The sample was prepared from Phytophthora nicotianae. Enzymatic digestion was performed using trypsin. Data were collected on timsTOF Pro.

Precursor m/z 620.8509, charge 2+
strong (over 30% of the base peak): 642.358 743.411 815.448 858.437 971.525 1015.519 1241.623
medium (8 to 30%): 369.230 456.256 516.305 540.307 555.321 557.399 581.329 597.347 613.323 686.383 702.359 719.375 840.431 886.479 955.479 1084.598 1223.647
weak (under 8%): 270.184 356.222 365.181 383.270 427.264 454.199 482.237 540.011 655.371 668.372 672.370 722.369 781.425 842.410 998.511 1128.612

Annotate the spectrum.
369.230 = y3; 456.256 = y4; 555.321 = y5; 642.358 = y6; 743.411 = y7; 858.437 = y8; 971.525 = y9; 1084.598 = y10; 270.184 = b3; 383.270 = b4; 686.383 = b7; 840.431 = y8-H2O; 581.329 = b6-H2O; 668.372 = b7-H2O

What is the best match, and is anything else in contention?
GVILDTSVSPPR - high, 99%
Likely interfering peptide: ILEAIDAVQNR (2+), giving 356.222 = b3; 655.371 = b6; 702.359 = y6; 815.448 = y7; 886.479 = y8; 1015.519 = y9; 1128.612 = y10